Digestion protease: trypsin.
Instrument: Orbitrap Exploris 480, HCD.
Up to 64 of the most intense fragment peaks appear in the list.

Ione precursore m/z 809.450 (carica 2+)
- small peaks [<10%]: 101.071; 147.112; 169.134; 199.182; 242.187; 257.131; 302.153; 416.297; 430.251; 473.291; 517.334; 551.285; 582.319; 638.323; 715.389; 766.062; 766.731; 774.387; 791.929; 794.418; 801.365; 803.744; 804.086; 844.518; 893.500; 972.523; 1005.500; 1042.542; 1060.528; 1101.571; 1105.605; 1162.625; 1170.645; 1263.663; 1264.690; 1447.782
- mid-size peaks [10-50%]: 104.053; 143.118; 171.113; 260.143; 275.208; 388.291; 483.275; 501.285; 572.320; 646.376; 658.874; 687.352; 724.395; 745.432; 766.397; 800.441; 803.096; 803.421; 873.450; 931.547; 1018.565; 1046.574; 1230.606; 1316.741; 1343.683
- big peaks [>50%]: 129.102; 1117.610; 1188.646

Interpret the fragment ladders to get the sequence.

The precursor ion at m/z 809.450 carries charge 2+, so its neutral mass is 1616.885 Da.

Here is the y series, read from the C-terminus and starting from water plus a proton (19.018):
y1 147.112: +128.094 = K
y2 275.208: +128.096 = K
y3 388.291: +113.083 = L/I
y4 517.334: +129.043 = E
y5 646.376: +129.042 = E
y7 844.518: +198.142 = maybe V + V
y8 931.547: +87.029 = S
y9 1046.574: +115.027 = D
y10 1117.610: +71.036 = A
y11 1188.646: +71.036 = A
y12 1316.741: +128.095 = K
y13 1447.782: +131.041 = M
From the final y ion to the whole peptide (MH+): 170.11 = a gap that fits A + V, or G + L/I (order open)

Reading the b ions from the N-terminus, with a proton (1.007) as the start:
b2 171.113: +170.106 = a gap that fits A + V, or G + L/I (order open)
b3 302.153: +131.040 = M
b4 430.251: +128.098 = K
b5 501.285: +71.034 = A
b6 572.320: +71.035 = A
b7 687.352: +115.032 = D
b8 774.387: +87.035 = S
b9 873.450: +99.063 = V
b10 972.523: +99.073 = V
b11 1101.571: +129.048 = E
b12 1230.606: +129.035 = E
b13 1343.683: +113.077 = L/I
From the final b ion to the whole peptide (MH+ minus water): 256.20 = maybe K + K

Combined: [gap 170.106]MKAADSVVEELKK. These steps give only the mass of each gap. Each L may be isoleucine.

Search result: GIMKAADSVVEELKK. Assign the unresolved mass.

GI weighs 170.106, for the gap of 170.106.
Calculated mass 1616.881 Da; observed 1616.885 Da.

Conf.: 0.99
What each peak is: 104.053 is M immonium; 129.102 is y(1)-H2O+; 143.118 is a(2)+; 147.112 is y(1)+; 171.113 is b(2)+; 242.187 is internal LK; 260.143 is internal MK; 275.208 is y(2)+; 302.153 is b(3)+; 388.291 is y(3)+; 430.251 is b(4)+; 473.291 is a(5)+; 483.275 is b(5)-H2O+; 501.285 is b(5)+; 517.334 is y(4)+; 551.285 is b(11)++; 572.320 is b(6)+; 646.376 is y(5)+; 658.874 is y(12)++; 687.352 is b(7)+; 715.389 is y(13)-H2O++; 724.395 is y(13)++; 774.387 is b(8)+; 800.441 is p-H2O++; 844.518 is y(7)+; 873.450 is b(9)+; 931.547 is y(8)+; 972.523 is b(10)+; 1046.574 is y(9)+; 1101.571 is b(11)+; 1117.610 is y(10)+; 1170.645 is y(11)-H2O+; 1188.646 is y(11)+; 1230.606 is b(12)+; 1316.741 is y(12)+; 1343.683 is b(13)+; 1447.782 is y(13)+